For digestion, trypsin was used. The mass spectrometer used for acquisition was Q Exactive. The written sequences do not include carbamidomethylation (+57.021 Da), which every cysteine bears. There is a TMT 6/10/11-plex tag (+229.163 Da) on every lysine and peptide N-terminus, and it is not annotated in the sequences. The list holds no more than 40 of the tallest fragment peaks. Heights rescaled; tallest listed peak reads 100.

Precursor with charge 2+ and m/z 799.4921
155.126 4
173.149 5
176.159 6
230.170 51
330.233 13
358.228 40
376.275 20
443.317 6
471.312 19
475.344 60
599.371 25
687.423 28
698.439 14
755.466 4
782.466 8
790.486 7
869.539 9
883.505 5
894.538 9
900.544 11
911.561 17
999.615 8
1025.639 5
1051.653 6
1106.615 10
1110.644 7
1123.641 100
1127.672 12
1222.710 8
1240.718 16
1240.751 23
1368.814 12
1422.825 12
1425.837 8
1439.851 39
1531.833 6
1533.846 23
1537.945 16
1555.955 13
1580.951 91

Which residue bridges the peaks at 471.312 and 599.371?
That is a gap of 128.059, so it matches glutamine (Q) (residue mass 128.059).

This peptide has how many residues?
It has 10 residues.

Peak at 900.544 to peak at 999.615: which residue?
The spacing comes out at 99.071. That corresponds to valine (V), residue mass 99.068.

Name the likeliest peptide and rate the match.
1) QIQVGRPDVK (prob. 99%)

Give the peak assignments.
tag ion 230.17
a1 330.23
b1 358.23
y1 376.28
a2 443.32
b2 471.31
y2 475.34
b3 599.37
y4 687.42
b4 698.44
b5 755.47
precursor-H2O++ 790.49
b6-NH3 894.54
y6 900.54
b6 911.56
y7 999.62
b8-NH3 1106.62
y8-NH3 1110.64
b8 1123.64
y8 1127.67
b9 1222.71
y9 1240.75

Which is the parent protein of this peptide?
ATP-dependent zinc metalloprotease FtsH (ftsH, A0A0E7WS66), residues 329 to 338; number of other genes with the same peptide: 2.

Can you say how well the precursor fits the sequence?
Since the calculated m/z is 799.4931, the error works out to -1.3 ppm.